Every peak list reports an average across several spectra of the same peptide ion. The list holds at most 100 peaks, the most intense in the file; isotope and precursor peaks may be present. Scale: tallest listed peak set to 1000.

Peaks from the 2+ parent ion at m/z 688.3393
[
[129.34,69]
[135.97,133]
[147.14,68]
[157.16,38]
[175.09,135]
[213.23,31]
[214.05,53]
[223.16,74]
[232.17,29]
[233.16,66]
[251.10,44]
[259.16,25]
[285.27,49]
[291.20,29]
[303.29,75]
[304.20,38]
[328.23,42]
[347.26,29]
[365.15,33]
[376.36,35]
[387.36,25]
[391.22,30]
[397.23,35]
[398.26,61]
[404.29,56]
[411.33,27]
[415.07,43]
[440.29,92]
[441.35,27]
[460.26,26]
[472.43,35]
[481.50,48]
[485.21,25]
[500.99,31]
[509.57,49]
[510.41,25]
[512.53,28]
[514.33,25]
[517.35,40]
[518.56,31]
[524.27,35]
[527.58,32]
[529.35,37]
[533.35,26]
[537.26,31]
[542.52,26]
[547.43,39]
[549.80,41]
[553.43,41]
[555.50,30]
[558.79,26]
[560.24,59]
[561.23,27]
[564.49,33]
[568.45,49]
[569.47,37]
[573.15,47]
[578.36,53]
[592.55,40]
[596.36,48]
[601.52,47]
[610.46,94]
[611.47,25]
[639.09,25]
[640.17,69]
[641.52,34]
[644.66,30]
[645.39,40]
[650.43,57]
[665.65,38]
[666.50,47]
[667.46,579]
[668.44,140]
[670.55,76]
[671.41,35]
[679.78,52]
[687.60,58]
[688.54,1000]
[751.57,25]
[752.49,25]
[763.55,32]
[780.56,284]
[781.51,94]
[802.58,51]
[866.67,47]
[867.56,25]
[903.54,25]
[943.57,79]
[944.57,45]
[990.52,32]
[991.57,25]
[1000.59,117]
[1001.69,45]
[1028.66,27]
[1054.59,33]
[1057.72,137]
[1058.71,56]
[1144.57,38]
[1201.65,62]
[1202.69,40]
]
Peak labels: 303.29 -> y2, 440.29 -> y3, 553.43 -> y4, 610.46 -> y5, 667.46 -> y6, 780.56 -> y7, 943.57 -> y8, 1000.59 -> y9, 1057.72 -> y10, 529.35 -> y10++, 1144.57 -> y11, 573.15 -> y11++, 232.17 -> b3, 596.36 -> b7, 285.27 -> y2-H2O, 650.43 -> y6-NH3, 763.55 -> y7-NH3, 578.36 -> b7-H2O, 147.14 -> a2, 291.20 -> a4, 175.09 -> b2 or y1, 441.35 -> y3 isotope, 611.47 -> y5 isotope, 668.44 -> y6 isotope, 781.51 -> y7 isotope, 944.57 -> y8 isotope, 1001.69 -> y9 isotope, 1058.71 -> y10 isotope
Best hit: SSGSGGYIGGLHQR
Est. probability: 99%
Molecular formula: C57H90N20O20
Theoretical neutral mass: 1374.6640 Da
Order taken from the database: S1-G3, Q13-R14

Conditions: Species sampled: Zea mays. Precursor fragmentation: HCD. Fragments were measured at unit resolution, so match them within 0.5 m/z.